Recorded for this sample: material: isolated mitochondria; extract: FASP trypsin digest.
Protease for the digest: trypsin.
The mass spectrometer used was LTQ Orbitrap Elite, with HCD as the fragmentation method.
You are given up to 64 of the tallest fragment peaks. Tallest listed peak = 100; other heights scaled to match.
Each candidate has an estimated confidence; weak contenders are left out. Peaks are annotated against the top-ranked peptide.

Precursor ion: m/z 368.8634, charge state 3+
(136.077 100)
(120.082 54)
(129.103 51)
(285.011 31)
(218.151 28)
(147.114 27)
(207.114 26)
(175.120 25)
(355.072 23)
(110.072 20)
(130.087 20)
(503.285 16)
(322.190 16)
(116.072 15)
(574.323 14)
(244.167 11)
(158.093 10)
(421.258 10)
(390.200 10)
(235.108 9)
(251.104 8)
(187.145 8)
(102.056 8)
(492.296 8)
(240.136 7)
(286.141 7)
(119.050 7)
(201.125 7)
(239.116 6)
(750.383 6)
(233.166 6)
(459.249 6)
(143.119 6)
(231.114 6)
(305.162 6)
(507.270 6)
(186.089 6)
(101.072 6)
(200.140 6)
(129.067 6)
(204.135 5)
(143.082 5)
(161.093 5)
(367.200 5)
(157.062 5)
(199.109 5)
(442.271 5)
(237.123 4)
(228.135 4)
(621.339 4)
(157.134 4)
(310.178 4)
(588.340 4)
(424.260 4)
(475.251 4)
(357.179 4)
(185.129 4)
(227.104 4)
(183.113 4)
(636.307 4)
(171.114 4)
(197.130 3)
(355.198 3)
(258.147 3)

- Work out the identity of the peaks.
  175.12 y1
322.19 y2
421.26 y3
492.30 y4
621.34 y5
750.38 y6
227.10 b2
355.20 b3
158.09 y1-NH3
305.16 y2-NH3
199.11 a2
102.06 imm. E
120.08 imm. F

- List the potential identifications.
  PEKEEAVFR
Confidence: 99%

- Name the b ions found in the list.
  b2 and b3.